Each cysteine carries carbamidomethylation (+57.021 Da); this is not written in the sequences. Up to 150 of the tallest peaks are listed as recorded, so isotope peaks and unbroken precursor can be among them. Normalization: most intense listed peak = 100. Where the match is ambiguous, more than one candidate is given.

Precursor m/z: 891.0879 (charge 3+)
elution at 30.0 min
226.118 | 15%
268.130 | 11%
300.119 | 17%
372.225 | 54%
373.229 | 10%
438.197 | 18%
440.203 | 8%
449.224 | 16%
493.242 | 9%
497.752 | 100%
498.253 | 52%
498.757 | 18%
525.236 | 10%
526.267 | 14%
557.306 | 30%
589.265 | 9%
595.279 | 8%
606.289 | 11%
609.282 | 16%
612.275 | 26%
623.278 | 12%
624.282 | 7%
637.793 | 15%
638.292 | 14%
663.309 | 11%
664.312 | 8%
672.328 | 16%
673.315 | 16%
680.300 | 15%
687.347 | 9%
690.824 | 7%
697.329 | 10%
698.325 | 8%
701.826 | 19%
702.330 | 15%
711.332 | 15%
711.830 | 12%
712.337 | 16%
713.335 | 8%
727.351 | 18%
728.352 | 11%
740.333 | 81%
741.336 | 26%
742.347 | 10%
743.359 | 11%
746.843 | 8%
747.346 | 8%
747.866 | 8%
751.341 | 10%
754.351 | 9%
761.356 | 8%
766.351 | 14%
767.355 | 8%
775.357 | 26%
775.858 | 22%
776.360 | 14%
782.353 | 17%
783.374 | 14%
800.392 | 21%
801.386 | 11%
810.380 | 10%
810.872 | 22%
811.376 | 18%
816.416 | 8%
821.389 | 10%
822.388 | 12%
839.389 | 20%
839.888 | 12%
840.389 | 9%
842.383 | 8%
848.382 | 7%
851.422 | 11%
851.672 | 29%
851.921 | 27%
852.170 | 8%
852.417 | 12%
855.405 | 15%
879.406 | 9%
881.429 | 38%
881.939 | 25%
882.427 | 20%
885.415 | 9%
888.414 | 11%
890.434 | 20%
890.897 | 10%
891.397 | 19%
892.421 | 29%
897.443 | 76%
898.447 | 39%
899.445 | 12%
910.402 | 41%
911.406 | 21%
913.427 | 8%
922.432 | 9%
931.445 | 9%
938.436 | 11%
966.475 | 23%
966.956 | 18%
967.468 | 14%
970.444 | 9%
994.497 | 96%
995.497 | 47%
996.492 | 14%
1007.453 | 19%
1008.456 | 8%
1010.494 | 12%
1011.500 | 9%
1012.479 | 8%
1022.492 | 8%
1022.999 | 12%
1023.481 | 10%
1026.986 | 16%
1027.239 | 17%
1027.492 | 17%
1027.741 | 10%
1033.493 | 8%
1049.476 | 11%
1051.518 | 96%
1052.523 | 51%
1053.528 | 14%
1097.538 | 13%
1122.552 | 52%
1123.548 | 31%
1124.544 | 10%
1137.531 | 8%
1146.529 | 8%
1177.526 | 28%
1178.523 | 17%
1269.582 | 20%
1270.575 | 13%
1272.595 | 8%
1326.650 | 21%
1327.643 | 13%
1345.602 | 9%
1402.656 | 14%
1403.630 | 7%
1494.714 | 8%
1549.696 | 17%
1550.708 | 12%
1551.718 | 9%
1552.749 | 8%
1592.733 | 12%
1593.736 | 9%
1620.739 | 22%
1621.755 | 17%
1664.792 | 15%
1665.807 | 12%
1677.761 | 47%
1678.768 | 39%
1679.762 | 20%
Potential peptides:
1. GAPGDRGEP[Oxidation]GPP[Oxidation]GPAGFAGPPGADGQPGAK (confidence 75%)
Neutral mass: 2670.242 Da
Peak identities:
m/z 226.118: b3
m/z 268.130: int(P[Oxidation]GP)
m/z 300.119: int(GEP[Oxidation])
m/z 372.225: y4
m/z 373.229: y4 13C
m/z 438.197: int(P[Oxidation]GPP[Oxidation]G)
m/z 449.224: y10^2
m/z 493.242: int(PP[Oxidation]GPAG)
m/z 497.752: y11^2
m/z 498.253: y11^2 13C
m/z 498.757: y11^2 13C2
m/z 526.267: y12^2
m/z 557.306: y6
m/z 589.265: b13^2
m/z 612.275: int(PGDRGE)
m/z 637.793: b14^2
m/z 638.292: b14^2 13C
m/z 672.328: y7
m/z 673.315: b15^2
m/z 690.824: y16-NH3^2
m/z 701.826: b16^2
m/z 702.330: b16^2 13C
m/z 712.337: a8
m/z 713.335: a8 13C
m/z 740.333: b8
m/z 741.336: b8 13C
m/z 743.359: y8
m/z 747.866: y17^2
m/z 766.351: b17-H2O^2
m/z 775.357: b17^2
m/z 775.858: b17^2 13C
m/z 776.360: b17^2 13C2
m/z 783.374: y9-NH3
m/z 800.392: y9
m/z 810.872: b18^2
m/z 811.376: b18^2 13C
m/z 839.389: b19^2
m/z 839.888: b19^2 13C
m/z 840.389: b19^2 13C2
m/z 879.406: b20-NH3^2
m/z 881.429: y20^2
m/z 885.415: precursor-NH3^3
m/z 897.443: y10
m/z 898.447: y10 13C
m/z 899.445: y10 13C2
m/z 910.402: b10
m/z 911.406: b10 13C
m/z 966.475: y22^2
m/z 994.497: y11
m/z 995.497: y11 13C
m/z 996.492: y11 13C2
m/z 1007.453: b11
m/z 1008.456: b11 13C
m/z 1033.493: y12-H2O
m/z 1049.476: b24-NH3^2
m/z 1051.518: y12
m/z 1052.523: y12 13C
m/z 1053.528: y12 13C2
m/z 1122.552: y13
m/z 1123.548: y13 13C
m/z 1124.544: y13 13C2
m/z 1177.526: b13
m/z 1178.523: b13 13C
m/z 1326.650: y15
m/z 1327.643: y15 13C
m/z 1345.602: b15
m/z 1402.656: b16
m/z 1494.714: y17
m/z 1549.696: b17
m/z 1550.708: b17 13C
m/z 1551.718: b17 13C2
m/z 1620.739: b18
m/z 1621.755: b18 13C
m/z 1664.792: y19
m/z 1665.807: y19 13C
m/z 1677.761: b19
m/z 1678.768: b19 13C
m/z 1679.762: b19 13C2

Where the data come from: The origin of the sample is Homo sapiens. Experimental condition: material: dermis (de-epithelialized skin); extract: 4 M guanidine hydrochloride (integral ECM fraction). Proteins were cut into peptides with trypsin. Mass spectrometer: Q Exactive.